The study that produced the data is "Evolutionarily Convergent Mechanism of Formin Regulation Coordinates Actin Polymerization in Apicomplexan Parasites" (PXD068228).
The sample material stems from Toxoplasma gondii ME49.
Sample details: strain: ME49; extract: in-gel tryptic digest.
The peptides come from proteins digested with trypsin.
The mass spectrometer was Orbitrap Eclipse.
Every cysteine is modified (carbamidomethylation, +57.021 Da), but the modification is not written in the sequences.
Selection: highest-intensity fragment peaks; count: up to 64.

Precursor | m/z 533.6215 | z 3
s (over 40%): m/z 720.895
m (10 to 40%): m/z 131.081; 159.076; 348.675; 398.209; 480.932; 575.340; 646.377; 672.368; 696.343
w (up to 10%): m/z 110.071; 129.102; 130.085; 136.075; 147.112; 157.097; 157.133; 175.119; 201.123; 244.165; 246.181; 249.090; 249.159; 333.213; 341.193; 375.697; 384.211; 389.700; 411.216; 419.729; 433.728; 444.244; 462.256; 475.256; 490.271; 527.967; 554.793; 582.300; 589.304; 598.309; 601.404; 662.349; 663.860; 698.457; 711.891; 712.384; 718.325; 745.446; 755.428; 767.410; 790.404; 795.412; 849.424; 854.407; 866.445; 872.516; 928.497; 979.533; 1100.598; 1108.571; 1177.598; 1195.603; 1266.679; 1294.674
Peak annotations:
m/z 147.11: y1 +K
m/z 246.18: y2 +V
m/z 333.21: y3 +S
m/z 462.26: y4 +E
m/z 575.34: y5 +L
m/z 646.38: y6 +A
m/z 745.45: y7 +V
m/z 1100.60: y11
m/z 672.37: y13++ +SR
m/z 720.90: y14++ +P
m/z 480.93: y14+++
m/z 159.08: b2 +SA
m/z 854.41: b9
m/z 129.10: y1-H2O
m/z 130.09: y1-NH3
m/z 444.24: y4-H2O
m/z 663.86: y13-NH3++
m/z 711.89: y14-H2O++
m/z 712.38: y14-NH3++
m/z 131.08: a2
m/z 341.19: internal PSR
m/z 582.30: internal PSRPSG
Likeliest peptide: SAPSRPSGNVALESVK [almost certain, 99%]
PTMs: none
Precursor mass error: +0.2 ppm
Bonds covered: 10 of 15
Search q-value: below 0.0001
Protein: Transmembrane protein (TGME49_207170, A0A125YZP0)
Neutral mass: 1597.843 Da
Residues the ladder does not order: S1-A2, S4-R5, P6-N9